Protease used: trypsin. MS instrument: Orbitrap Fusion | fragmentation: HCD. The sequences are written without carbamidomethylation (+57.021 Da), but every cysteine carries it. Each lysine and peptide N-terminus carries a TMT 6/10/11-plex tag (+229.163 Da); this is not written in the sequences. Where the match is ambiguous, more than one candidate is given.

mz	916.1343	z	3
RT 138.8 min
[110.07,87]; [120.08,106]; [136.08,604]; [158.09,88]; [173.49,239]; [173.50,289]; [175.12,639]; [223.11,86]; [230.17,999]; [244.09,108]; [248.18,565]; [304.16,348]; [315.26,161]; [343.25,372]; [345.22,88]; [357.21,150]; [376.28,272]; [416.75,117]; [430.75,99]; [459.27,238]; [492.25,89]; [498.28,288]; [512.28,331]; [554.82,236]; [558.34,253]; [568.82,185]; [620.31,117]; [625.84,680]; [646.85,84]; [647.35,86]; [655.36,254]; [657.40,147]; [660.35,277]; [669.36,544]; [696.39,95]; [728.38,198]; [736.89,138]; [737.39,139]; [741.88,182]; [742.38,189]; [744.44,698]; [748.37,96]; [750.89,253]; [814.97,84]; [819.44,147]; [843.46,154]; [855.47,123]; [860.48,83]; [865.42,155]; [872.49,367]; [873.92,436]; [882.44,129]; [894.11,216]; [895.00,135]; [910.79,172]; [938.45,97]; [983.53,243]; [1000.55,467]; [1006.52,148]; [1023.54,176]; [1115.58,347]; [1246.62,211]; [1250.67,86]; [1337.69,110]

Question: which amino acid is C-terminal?
R = arginine.

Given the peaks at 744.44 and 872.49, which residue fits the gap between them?
Difference 128.05, in line with glutamine (Q) (residue mass 128.06).

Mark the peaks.
175.12 → y1 +R
345.22 → y3 +AV
459.27 → y4 +N
558.34 → y5 +V
657.40 → y6 +V
744.44 → y7 +S
872.49 → y8 +Q
1000.55 → y9 +Q
1115.58 → y10 +D
1246.62 → y11 +M
357.21 → b4^2+
860.48 → b5 +F
430.75 → b5^2+
1023.54 → b6 +Y
512.28 → b6^2+
568.82 → b7^2+ +L
1250.67 → b8 +N
625.84 → b8^2+
1337.69 → b9 +S
669.36 → b9^2+
750.89 → b10^2+ +Y
873.92 → b12^2+ +MD
158.09 → y1-NH3
855.47 → y8-NH3
983.53 → y9-NH3
696.39 → b4-NH3
843.46 → b5-NH3
1006.52 → b6-NH3
660.35 → b9-H2O^2+
741.88 → b10-H2O^2+
865.42 → b12-NH3^2+
244.09 → internal DQ
120.08 → imm(F)
136.08 → imm(Y)
230.17 → whole tag
742.38 → b10-H2O^2+ M+1

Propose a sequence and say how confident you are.
#1 TRPEFYLNSYMDQQSVVNAVR | 99%

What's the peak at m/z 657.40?
m/z 657.40 is assigned as y6, that is, the last 6 residues (VVNAVR), charge 1+.